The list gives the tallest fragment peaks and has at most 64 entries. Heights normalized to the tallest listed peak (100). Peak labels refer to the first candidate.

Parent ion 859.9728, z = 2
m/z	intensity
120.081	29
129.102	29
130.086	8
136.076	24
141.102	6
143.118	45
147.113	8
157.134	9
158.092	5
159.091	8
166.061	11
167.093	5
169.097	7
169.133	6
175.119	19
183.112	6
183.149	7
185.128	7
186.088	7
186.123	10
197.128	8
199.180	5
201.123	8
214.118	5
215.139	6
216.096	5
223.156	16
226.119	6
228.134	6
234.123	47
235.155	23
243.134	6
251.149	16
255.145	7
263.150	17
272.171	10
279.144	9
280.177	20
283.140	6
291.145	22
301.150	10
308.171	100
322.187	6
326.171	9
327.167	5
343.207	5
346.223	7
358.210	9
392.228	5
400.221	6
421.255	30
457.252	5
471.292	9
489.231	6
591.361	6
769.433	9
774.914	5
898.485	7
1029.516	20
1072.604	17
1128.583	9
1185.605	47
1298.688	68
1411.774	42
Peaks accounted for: 308.171: b_2; 1298.688: y_12; 1185.605: y_11; 143.118: a_1; 1411.774: y_13; 421.255: b_3; 1029.516: y_9; 280.177: a_2; 175.119: y_1; 251.149: internal HI; 223.156: internal HI-CO; 272.171: y_2; 157.134: internal AI-CO; 769.433: y_7; 1128.583: y_10; 186.088: internal NA; 185.128: internal AI; 169.097: internal AP; 255.145: y_2-NH3; 591.361: b_5; 141.102: internal AP-CO; 228.134: internal IN; 283.140: internal NAP; 457.252: y_4; 158.092: y_1-NH3; 774.914: y_14++; 343.207: y_3
Proposed peptide: [+57.0215]-LHILGVMEQAINAPR (prob. 75%) or LH[+57.0215]ILGVMEQAINAPR (prob. 10%)
Source protein: Polyribonucleotide nucleotidyltransferase (pnp, Q8X9M3); Residues: 531-545; Taxon: Escherichia coli; Precursor neutral mass: 1717.931 Da

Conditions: This sample is of Escherichia coli origin. The peptides result from digestion with trypsin. Instrument: Q Exactive; fragmentation: HCD.